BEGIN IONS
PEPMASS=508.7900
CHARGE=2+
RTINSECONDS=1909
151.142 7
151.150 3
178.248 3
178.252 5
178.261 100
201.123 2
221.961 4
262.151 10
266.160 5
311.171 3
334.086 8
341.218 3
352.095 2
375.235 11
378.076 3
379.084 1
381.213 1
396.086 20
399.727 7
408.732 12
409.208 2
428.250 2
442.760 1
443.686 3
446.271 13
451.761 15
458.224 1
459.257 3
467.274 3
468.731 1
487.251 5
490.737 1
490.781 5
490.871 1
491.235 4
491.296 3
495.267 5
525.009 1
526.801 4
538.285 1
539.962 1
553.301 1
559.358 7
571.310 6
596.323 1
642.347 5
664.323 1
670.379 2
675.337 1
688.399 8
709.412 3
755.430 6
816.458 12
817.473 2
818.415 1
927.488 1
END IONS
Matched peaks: 201.123: b2, 262.151: y2, 311.171: b3-H2O, 375.235: y3, 399.727: y7-H2O++, 408.732: y7++, 446.271: y4, 458.224: b4, 459.257: y8++, 553.301: b5-H2O, 559.358: y5, 571.310: b5, 642.347: b6, 688.399: y6, 755.430: b7, 816.458: y7
Leading candidate: VTQELAISR
Confidence: very strong
Modifications: none; Share of listed intensity explained: 31%; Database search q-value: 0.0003; Protein's organism: Homo sapiens

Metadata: The sample analysed here came from Homo sapiens. Recorded for this sample: material: brain tumor tissue; clinical group: medulloblastoma; extract: HLA class I immunoprecipitation (W6/32). Proteolytic digestion was not part of the sample preparation. The mass spectrometer used was Orbitrap Fusion Lumos, with CID as the fragmentation method.